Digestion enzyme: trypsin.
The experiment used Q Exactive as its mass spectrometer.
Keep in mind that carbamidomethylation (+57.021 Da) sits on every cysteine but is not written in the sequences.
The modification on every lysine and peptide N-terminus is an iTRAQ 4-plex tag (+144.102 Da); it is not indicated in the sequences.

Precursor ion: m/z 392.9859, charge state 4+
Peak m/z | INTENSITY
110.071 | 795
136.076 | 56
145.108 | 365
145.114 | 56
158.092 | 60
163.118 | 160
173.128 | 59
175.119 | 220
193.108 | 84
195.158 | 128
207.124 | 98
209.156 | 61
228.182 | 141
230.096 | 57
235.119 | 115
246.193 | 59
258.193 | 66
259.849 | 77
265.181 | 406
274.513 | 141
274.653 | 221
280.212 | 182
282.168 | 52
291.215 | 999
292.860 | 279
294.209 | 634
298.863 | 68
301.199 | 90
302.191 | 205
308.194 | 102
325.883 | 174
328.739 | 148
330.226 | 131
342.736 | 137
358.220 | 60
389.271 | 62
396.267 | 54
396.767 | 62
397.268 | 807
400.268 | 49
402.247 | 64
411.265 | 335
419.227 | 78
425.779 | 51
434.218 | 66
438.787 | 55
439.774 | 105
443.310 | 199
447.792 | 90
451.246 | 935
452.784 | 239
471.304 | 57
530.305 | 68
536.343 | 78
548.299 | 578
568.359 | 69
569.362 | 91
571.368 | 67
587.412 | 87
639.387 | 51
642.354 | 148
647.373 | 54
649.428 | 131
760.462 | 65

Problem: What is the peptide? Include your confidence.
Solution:
1. IGKPHTVPCK, 99%

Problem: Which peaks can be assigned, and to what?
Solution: imm. H 110.071, tag ion 145.108, internal PH-CO 207.124, internal PH 235.119, b1 258.193, b5+++ 274.513, y3++ 274.653, y1 291.215, b3++ 294.209, b6+++ 308.194, internal GK 330.226, b4++ 342.736, b5++ 411.265, y2-NH3 434.218, y2 451.246, b6-H2O++ 452.784, y3 548.299, b3 587.412, y4 647.373